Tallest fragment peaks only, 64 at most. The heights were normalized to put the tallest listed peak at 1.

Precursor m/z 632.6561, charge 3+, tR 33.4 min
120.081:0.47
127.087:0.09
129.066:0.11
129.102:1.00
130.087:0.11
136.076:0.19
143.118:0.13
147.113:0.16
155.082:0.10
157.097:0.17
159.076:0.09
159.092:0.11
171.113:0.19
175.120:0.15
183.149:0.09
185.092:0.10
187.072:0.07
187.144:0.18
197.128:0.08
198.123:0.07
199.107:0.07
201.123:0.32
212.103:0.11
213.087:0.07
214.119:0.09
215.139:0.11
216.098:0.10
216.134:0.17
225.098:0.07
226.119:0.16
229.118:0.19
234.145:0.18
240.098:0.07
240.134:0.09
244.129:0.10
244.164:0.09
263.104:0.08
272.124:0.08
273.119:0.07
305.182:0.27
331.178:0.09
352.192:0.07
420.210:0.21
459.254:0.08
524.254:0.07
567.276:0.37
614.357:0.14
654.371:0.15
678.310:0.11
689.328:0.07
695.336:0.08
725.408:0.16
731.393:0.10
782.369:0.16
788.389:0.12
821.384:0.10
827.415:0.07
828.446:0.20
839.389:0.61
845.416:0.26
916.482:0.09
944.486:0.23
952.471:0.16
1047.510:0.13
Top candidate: VGGPFSKDGVIGSQFDASK
Confidence in the match: almost certain
Alternatives: none found
PTMs: none
Elemental formula: C84H130N22O28
Calculated mass: 1894.9425 Da
Error: +2.1 ppm
Bond coverage: 13 of 18
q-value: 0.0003
Stretches of unproven order: V1-G2, P4-D8
Marked peaks: a(2) (129.102), y(8) (839.389), imm F (120.081), y(5) (567.276), y(3) (305.182), b(9) (845.416), b(10) (944.486), y(4) (420.210), int IG (171.113), y(2) (234.145), y(2)-H2O (216.134), b(2) (157.097), y(1) (147.113), y(7) (782.369), y(9) (952.471), int IG-CO (143.118), b(8) (788.389), y(6)-NH3 (678.310), int GGP (212.103), y(1)-NH3 (130.087), int GP (155.082), int KD (244.129), y(8)-H2O (821.384), int SQ (216.098), int AS (159.076), int GP-CO (127.087), b(3) (214.119), y(6) (695.336), int DGV (272.124), int FD (263.104), int DA (187.072), int GSQ (273.119)

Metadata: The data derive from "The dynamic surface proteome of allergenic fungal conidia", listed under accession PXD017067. Conditions of this sample: organism: Alternaria alternata; material: resting conidia. Digestion enzyme: trypsin. Acquisition was done on Q Exactive.